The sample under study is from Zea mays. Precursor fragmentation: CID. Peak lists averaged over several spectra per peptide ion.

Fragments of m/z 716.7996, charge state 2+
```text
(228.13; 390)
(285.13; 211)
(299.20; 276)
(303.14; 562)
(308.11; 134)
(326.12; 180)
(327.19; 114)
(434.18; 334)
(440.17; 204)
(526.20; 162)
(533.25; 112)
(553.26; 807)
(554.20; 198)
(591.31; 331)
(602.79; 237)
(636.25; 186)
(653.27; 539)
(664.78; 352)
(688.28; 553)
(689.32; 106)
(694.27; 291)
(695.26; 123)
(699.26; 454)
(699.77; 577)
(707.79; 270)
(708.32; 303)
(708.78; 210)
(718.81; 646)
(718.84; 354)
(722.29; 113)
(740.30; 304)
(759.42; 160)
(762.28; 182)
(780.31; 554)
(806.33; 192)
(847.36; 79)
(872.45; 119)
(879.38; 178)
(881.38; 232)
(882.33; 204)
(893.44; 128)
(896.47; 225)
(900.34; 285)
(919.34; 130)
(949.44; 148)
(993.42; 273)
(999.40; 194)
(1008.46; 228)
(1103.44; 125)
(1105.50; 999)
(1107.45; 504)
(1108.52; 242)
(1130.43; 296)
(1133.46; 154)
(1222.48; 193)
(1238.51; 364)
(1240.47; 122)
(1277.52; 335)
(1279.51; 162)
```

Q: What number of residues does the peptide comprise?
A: Number of residues: 12.

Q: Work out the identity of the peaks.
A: {"303.14": "y2 +FH", "434.18": "y3 +M", "533.25": "y4 +V", "780.31": "y6 +SC(+57.02)", "879.38": "y7 +V", "993.42": "y8 +N", "1107.45": "y9 +N", "1238.51": "y10 +M", "688.28": "y11++ +H", "326.12": "b3 +GHM", "440.17": "b4 +N", "554.20": "b5 +N", "653.27": "b6 +V", "740.30": "b7 +S", "900.34": "b8 +C(+57.02)", "999.40": "b9 +V", "1130.43": "b10 +M", "1277.52": "b11 +F", "285.13": "y2-H2O", "762.28": "y6-H2O", "308.11": "b3-H2O", "636.25": "b6-NH3", "722.29": "b7-H2O", "882.33": "b8-H2O", "707.79": "prec-H2O++"}

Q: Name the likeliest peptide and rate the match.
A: GHMNNVSC(+57.02)VMFH, 99%

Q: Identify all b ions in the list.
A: b3, b4, b5, b6, b7, b8, b9, b10 and b11.

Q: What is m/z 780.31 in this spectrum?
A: Assignment for m/z 780.31: y6, i.e. the last 6 residues (SCVMFH), charge 1+.

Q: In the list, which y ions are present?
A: y2, y3, y4, y6, y7, y8, y9, y10 and y11.